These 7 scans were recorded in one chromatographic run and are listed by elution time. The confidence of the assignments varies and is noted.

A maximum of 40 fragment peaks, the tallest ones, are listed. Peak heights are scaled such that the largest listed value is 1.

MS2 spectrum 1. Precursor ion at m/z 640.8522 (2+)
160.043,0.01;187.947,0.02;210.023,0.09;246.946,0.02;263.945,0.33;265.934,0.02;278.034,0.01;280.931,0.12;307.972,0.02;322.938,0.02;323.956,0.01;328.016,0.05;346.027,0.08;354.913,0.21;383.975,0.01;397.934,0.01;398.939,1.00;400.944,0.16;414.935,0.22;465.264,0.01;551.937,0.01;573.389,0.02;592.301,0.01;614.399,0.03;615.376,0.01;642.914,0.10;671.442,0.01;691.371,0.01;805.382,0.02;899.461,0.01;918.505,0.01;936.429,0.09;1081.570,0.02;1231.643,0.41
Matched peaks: 1081.570 (y9), 691.371 (y6), 918.505 (y8), 592.301 (y5)
Match: AKYNLVTSQTR (confidence 0.90)

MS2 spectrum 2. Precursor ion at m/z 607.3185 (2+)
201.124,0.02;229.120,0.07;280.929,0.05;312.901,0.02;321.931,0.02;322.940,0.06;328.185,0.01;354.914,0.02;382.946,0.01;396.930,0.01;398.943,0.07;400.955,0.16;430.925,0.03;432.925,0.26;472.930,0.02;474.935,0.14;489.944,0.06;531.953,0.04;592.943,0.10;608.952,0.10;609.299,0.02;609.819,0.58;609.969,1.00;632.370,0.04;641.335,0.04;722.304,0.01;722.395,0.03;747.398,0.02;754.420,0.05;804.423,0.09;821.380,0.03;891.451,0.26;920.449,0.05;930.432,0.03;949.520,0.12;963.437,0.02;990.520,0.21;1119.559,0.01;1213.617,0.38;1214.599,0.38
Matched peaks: 754.420 (y7), 641.335 (y6)
Match: MGASILAQTHGK (confidence 0.60)

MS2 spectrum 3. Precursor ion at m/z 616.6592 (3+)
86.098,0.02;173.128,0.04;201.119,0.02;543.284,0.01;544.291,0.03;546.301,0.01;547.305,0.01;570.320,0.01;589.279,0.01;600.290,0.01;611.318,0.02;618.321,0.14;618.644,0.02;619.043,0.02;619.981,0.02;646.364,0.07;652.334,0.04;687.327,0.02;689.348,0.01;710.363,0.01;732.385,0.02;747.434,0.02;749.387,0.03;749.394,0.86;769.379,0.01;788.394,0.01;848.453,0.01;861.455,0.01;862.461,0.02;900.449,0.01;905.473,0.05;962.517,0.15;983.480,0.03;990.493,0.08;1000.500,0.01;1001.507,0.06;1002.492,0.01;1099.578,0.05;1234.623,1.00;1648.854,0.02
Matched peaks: 749.394 (y6), 962.517 (y8), 1099.578 (b11), 173.128 (a2), 652.334 (y5), 983.480 (b10-NH3), 86.098 (immonium L/I), 1000.500 (b10), 848.453 (y7), 769.379 (b8-H2O)
Match: SISVNGQTVNVPSYQVR (confidence 0.90)
Organism: Pseudomonas fluorescens

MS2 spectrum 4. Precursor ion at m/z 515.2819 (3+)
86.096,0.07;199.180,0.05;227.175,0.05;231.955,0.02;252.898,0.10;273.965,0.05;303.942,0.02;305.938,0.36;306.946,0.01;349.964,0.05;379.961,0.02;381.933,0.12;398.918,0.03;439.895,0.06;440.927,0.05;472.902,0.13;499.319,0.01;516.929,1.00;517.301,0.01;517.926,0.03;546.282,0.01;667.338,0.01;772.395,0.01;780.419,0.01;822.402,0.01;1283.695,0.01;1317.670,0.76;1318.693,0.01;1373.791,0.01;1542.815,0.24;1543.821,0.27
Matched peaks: 1317.670 (y10), 86.096 (immonium L/I), 439.895 (y10+++), 199.180 (a2), 227.175 (b2), 546.282 (y4), 772.395 (internal-PERIEF), 822.402 (y6)
Match: LLPERIEFWQGR (confidence 0.90)
Organism: Pseudomonas fluorescens

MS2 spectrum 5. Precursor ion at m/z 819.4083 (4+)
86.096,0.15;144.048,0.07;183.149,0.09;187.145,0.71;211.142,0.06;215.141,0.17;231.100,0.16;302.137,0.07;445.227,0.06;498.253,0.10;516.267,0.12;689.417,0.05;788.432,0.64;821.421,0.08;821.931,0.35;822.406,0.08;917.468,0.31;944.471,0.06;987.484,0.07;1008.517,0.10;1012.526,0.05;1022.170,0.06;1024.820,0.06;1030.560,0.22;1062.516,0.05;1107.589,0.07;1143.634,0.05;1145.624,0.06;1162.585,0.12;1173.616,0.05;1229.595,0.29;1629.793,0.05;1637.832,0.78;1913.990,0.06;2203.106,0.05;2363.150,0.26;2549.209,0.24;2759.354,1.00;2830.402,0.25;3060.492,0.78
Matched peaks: 2759.354 (y24), 3060.492 (y27), 187.145 (a2), 788.432 (y7), 917.468 (y8), 2363.150 (y21), 2830.402 (y25), 2549.209 (y22), 1030.560 (y9), 215.141 (b2), 231.100 (internal-TE), 86.096 (immonium L/I), 516.267 (b5), 498.253 (b5-H2O), 302.137 (internal-TEA), 445.227 (b4), 1913.990 (y17), 2203.106 (y20), 1143.634 (y10)
Match: TITEAPIWC(+57.02)SSDLRDGNQSLIEPMDAVKK (confidence 0.90)
Organism: Pseudomonas fluorescens

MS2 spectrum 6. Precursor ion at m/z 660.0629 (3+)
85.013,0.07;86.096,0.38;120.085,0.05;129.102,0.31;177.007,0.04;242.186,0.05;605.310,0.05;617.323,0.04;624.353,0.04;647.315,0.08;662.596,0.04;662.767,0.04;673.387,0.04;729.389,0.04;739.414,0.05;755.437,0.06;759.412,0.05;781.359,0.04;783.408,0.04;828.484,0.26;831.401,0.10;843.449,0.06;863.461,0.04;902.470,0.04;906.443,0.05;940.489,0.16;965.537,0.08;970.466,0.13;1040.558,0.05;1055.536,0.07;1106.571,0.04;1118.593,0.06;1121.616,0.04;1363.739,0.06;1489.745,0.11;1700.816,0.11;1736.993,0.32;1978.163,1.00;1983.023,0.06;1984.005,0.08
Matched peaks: 1978.163 (parent), 86.096 (immonium L/I), 1736.993 (y16), 129.102 (y1-H2O), 828.484 (y8), 965.537 (y9), 1363.739 (y13), 242.186 (b2), 673.387 (y13-H2O++), 1121.616 (y11), 617.323 (y12-NH3++)
Match: IKFLLLEGVHPSAVDVLK (confidence 0.90)

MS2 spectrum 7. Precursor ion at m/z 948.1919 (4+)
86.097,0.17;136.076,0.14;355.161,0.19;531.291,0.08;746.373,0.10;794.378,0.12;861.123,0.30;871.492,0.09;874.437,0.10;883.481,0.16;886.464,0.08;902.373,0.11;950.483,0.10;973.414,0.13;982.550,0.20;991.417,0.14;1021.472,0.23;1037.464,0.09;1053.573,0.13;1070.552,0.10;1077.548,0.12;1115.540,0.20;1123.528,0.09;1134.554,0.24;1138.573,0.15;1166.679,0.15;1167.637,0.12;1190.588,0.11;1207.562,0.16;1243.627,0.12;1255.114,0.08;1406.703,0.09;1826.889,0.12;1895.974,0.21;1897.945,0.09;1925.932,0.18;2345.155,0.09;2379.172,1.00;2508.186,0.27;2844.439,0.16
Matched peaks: 2379.172 (y19), 2508.186 (y20), 1115.540 (y9), 355.161 (internal-QEP), 1925.932 (y15), 86.097 (immonium L/I), 991.417 (b9), 136.076 (immonium Y), 973.414 (b9-H2O), 1243.627 (y10), 1826.889 (y14), 902.373 (b8-H2O), 1406.703 (y11), 886.464 (y7)
Match: EMIQEMASAYQEPEQVVAWYYKNDQQLNEVR (confidence 0.90)
Organism: Pseudomonas fluorescens

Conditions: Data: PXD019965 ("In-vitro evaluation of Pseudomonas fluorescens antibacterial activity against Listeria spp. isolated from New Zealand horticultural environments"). Sample from Pseudomonas fluorescens. Pseudomonas fluorescens isolates from an apple packhouse that inhibit Listeria on solid media were profiled by whole-cell lysate proteomics to compare secretion system proteins, especially the type VI secretion system, among strains. Four strains were analysed. Cultures grown 24 h in BHI broth, pelleted; whole-cell lysates urea-denatured, cysteines alkylated with iodoacetamide, trypsin digested; nanoLC-MS/MS on TripleTOF 6600 with information-dependent acquisition, ProteinPilot search against UniProt P. fluorescens. The proteins underwent trypsin digestion. These spectra were measured on TripleTOF 6600.